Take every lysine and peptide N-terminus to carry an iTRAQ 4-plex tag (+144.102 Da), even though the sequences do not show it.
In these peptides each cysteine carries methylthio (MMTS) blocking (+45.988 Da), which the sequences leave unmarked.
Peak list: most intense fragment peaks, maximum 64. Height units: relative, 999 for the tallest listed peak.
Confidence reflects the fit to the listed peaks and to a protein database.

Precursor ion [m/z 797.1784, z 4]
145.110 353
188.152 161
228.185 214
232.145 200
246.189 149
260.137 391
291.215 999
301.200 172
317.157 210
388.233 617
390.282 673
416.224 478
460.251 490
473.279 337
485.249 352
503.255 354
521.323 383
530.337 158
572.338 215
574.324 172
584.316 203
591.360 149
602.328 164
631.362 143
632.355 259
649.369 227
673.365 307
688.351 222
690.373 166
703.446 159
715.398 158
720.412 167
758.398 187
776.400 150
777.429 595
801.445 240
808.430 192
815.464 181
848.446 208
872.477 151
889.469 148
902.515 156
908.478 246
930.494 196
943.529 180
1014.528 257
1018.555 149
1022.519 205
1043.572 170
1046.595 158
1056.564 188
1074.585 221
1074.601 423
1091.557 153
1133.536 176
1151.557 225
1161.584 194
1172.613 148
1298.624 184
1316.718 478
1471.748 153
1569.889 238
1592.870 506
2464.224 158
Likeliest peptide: DGVSVAKEIELADKFENMGAQMVK
Posterior probability: 99%
Monoisotopic mass: 3184.6959 Da
Precursor error: -3.6 ppm
Intensity explained: 58%
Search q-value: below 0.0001
What each peak is: y1 at 291.215, y2 at 390.282, a3 at 388.233, y6 at 777.429, b3 at 416.224, b10 at 1316.718, b8 at 1074.601, b1 at 260.137, y3 at 521.323, b4 at 503.255, whole tag at 145.110, b4-18 at 485.249, b7^2 at 473.279, b6 at 673.365, y4-17 at 632.355, y7 at 908.478, y9 at 1151.557, b2 at 317.157, y8 at 1022.519, b5-18 at 584.316, a1 at 232.145, b13^2 at 808.430, y16^2 at 1056.564, y10 at 1298.624, y9-18 at 1133.536, y5 at 720.412, b5 at 602.328, int. SVAK at 530.337, b11^2 at 715.398

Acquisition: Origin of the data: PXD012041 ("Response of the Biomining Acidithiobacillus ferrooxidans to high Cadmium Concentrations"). The analysed material came from Acidithiobacillus ferrooxidans ATCC 53993. The study asks how the biomining acidophile Acidithiobacillus ferrooxidans ATCC 53993 copes with high cadmium concentrations. Cells grown without cadmium, cells adapted to 100 mM CdSO4 and cells given a 60 min shock in 75 mM CdSO4 were compared by iTRAQ 4-plex quantitative proteomics. The three labelled samples were pooled into one mix, which was injected three times as technical replicates. The sample was digested using trypsin. Instrument = TripleTOF 5600.